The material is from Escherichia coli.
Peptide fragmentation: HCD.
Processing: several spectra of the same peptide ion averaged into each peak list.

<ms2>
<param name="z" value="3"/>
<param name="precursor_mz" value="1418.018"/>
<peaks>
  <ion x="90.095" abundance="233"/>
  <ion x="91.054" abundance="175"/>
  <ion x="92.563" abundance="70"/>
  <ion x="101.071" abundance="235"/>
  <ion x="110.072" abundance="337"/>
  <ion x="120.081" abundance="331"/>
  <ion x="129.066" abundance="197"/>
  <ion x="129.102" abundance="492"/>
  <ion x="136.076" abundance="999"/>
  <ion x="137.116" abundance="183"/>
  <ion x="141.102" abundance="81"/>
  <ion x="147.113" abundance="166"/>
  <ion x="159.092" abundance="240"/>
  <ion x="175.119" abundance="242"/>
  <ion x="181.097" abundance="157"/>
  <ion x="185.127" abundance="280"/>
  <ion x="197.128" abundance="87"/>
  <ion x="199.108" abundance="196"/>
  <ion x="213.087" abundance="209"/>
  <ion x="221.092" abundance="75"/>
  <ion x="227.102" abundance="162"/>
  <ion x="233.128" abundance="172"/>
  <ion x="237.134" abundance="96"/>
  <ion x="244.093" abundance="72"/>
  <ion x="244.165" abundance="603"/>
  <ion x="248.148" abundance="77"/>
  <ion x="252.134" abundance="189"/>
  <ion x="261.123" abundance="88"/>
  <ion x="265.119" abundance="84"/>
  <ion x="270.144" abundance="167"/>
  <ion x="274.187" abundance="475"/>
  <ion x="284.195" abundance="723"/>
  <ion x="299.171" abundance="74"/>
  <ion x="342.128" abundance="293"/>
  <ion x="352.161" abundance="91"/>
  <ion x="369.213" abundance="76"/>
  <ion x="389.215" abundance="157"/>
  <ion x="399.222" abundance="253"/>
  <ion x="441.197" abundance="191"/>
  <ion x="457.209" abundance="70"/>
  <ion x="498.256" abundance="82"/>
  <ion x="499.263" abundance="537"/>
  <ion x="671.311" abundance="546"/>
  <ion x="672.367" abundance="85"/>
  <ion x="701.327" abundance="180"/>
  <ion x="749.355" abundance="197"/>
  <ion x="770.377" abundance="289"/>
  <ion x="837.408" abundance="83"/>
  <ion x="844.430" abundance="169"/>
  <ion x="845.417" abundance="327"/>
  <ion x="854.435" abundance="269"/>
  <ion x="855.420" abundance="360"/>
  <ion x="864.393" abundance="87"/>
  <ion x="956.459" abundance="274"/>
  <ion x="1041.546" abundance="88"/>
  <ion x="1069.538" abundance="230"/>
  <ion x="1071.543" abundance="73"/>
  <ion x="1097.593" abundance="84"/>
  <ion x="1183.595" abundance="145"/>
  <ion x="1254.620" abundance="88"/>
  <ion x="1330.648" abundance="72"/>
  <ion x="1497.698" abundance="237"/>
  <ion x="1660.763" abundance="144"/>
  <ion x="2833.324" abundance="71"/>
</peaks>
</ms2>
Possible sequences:
1. RLGGN(deam)GDVWLNANEYPTAVEFQLTQQTLN(deam)RYPECQPK: 85%
Formula: C187H283N51O61S; Share of listed intensity explained: 56%
Peak identities: imm. Q (101.071); imm. F (120.081); y1-H2O+ (129.102); imm. Y (136.076); y1+ (147.113); imm. W (159.092); PT-H2O internal (181.097); PT internal (199.108); PE internal (227.102); YP-CO internal (233.128); NE internal (244.093); y2+ (244.165); PTA-H2O internal (252.134); YP internal (261.123); PTA internal (270.144); LNA internal (299.171); PTAV internal (369.213); FQL internal (389.215); PTAVE internal (498.256); b5+ (499.263); b7+ (671.311); y6+ (701.327); b14++ (749.355); b8+ (770.377); y7+ (864.393); b9+ (956.459); a10+ (1041.546); b10+ (1069.538); b11+ (1183.595); b12+ (1254.620); b14+ (1497.698); b15+ (1660.763)